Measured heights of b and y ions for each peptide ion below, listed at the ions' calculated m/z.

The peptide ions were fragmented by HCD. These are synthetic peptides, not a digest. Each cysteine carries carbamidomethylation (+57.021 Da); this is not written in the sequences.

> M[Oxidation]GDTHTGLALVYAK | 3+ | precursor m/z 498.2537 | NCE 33
147.113	66 y1
205.064	8 b2
218.150	73 y2
240.644	4 y4^2
279.602	6 b5^2
297.186	6 y5^2
320.091	4 b3
330.126	4 b6^2
332.705	2 y6^2
358.637	8 b7^2
381.213	100 y3
389.247	2 y7^2
415.179	4 b8^2
421.139	4 b4
450.698	7 b9^2
468.282	2 y9^2
480.282	75 y4
507.240	3 b10^2
536.811	6 y10^2
558.198	4 b5
587.335	9 y11^2
593.366	44 y5
644.848	3 y12^2
664.403	48 y6
673.359	14 y13^2
716.267	3 b7
777.487	10 y7
829.351	4 b8
834.508	27 y8
900.388	9 b9
935.556	13 y9
1013.472	6 b10
1112.541	2 b11

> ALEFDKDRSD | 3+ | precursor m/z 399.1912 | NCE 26
185.128	12 b2
221.077	1 y2
310.654	9 y5^2
368.167	11 y6^2
377.178	8 y3
441.701	45 y7^2
492.205	22 y4
506.223	100 y8^2
562.765	69 y9^2
620.300	18 y5
735.327	28 y6
882.395	14 y7
1011.438	1 y8

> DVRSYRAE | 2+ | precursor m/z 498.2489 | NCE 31
148.060	2 y1
215.103	2 b2
219.098	2 y2
389.204	5 b6^2
391.201	2 y6^2
424.722	2 b7^2
440.735	100 y7^2
625.294	5 y5

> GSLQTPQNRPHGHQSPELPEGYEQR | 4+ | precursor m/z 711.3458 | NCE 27
175.119	1 y1
258.145	2 b3
303.178	5 y2
386.203	2 b4
432.220	3 y3
439.704	100 y7^2
487.251	4 b5
496.246	8 y8^2
542.601	3 b15^3
574.952	1 b16^3
595.283	4 y4
609.293	8 y10^2
617.966	29 b17^3
652.305	32 y5
655.661	14 b18^3
688.012	2 b19^3
705.853	2 b13^2
711.007	7 y18^3
731.026	2 b20^3
769.882	6 b14^2
781.348	18 y6
786.044	11 y20^3
804.388	9 b22^3
813.398	21 b15^2
819.727	10 y21^3
862.413	9 y22^3
878.400	77 y7
900.108	2 y23^3
926.446	55 b17^2
982.506	2 b9
982.988	71 b18^2
991.484	4 y8
1120.527	1 y9
1217.580	3 y10